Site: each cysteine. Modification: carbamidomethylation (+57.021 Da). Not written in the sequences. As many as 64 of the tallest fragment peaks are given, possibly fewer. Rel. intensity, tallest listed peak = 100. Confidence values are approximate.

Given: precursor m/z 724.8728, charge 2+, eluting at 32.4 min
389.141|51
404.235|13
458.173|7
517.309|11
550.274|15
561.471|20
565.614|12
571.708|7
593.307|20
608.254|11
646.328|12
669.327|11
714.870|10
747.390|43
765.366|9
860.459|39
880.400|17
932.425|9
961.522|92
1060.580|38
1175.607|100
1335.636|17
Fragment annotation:
ion	m/z
b3	389.141
y6	646.328
y7	747.390
y8	860.459
b8	932.425
y9	961.522
y10	1060.580
y11	1175.607
y12	1335.636
Best match: ICDVTLTELADAK
Assignment confidence: 99%
Molecular formula: C61H105N15O23S | Theoretical neutral mass: 1447.7228 Da | Error: +5.7 ppm | Matched intensity: 71% | Observed mass: 1447.731 Da | Order taken from the database: L9-K13

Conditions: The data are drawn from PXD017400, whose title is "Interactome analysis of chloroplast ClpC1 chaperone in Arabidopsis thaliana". Species: Arabidopsis thaliana. Experimental condition: material: rosette leaf, StrepTactin affinity eluate. The sample was digested using trypsin. Spectra were acquired on Q Exactive.